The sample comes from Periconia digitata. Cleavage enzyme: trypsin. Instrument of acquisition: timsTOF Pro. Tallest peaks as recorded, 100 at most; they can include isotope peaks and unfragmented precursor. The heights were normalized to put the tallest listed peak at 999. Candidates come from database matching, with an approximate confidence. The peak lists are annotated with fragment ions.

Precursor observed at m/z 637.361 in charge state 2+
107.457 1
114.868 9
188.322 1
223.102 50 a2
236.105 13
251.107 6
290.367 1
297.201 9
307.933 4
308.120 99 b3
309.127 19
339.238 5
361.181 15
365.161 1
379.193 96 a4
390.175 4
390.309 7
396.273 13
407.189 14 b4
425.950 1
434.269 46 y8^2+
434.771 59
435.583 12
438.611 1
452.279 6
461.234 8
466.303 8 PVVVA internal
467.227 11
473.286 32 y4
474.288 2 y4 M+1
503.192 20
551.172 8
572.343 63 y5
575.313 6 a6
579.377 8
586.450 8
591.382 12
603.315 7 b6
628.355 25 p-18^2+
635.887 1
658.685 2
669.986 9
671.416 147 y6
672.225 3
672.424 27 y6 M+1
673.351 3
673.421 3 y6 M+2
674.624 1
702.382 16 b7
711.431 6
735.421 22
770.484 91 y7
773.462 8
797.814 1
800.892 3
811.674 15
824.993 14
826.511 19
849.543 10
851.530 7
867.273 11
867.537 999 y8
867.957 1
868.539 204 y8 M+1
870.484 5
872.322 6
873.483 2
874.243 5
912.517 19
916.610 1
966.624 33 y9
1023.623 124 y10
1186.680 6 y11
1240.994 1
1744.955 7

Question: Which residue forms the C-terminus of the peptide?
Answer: R (arginine).

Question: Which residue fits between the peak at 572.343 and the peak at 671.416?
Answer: The distance between the peaks is 99.073, which fits the residue mass of valine (V), 99.068.

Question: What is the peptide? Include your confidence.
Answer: SYGVPVVVAINR (99%)

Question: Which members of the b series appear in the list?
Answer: b3, b4, b6 and b7.

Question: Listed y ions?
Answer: y4, y5, y6, y7, y8, y9, y10 and y11.